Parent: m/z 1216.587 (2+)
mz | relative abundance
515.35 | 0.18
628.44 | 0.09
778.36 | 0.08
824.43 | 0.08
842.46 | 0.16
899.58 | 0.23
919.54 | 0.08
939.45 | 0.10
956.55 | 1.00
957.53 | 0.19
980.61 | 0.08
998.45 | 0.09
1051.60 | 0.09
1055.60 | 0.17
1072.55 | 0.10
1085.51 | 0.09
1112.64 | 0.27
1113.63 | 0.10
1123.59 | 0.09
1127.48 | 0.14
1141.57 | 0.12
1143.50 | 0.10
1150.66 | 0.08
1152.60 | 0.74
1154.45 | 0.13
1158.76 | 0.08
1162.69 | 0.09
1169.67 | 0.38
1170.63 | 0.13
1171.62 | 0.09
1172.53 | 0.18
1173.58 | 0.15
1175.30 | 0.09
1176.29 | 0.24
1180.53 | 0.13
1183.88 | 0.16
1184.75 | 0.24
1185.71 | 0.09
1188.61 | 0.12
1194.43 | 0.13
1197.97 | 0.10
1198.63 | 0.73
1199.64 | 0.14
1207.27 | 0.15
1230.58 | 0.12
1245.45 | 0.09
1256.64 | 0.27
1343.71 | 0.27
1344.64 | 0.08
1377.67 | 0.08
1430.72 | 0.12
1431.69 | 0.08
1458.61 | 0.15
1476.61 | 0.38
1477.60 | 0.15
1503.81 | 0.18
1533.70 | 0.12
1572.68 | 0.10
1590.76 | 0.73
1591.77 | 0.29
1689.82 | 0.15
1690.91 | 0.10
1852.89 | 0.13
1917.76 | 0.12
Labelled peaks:
  515.35 y5+
  628.44 y6+
  899.58 y9+
  956.55 y10+
  1055.60 y11+
  1112.64 y12+
  1169.67 y13+
  1256.64 y14+
  1343.71 y15+
  1430.72 y16+
  1590.76 y17+
  1377.67 b13+
  1476.61 b14+
  1533.70 b15+
  1917.76 b19+
  939.45 y10-NH3+
  1152.60 y13-NH3+
  824.43 b7-H2O+
  1245.45 b11-H2O+
  1458.61 b14-H2O+
  1572.68 b16-H2O+
  842.46 y8+ or b7+
  957.53 y10+ isotope
  1113.63 y12+ isotope
  1170.63 y13+ isotope
  1344.64 y15+ isotope
  1431.69 y16+ isotope
  1477.60 b14+ isotope
  1591.77 y17+ isotope
Top hit: SYLEYVSC[Carbamidomethyl]SSSGGVGGDVLSLAPK (secure, 98%)
Mods: carbamidomethylation on C8 | Elemental formula: C105H166N26O38S | Calculated monoisotopic mass: 2431.1577 Da | Bonds covered: 11 of 23 | Measured neutral mass: 2431.159 Da | Termini: one end was not made by the enzyme | Order not shown by the fragments: S1-S7, G16-V18, S20-K24

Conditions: Conditions of this sample: run type: standard; material: synthetic tryptic peptide pool. The peptide ions were fragmented by CID; the mass spectrometer was Orbitrap Fusion ETD. Fragment m/z values are accurate only to about 0.5. Origin: chemical peptide synthesis.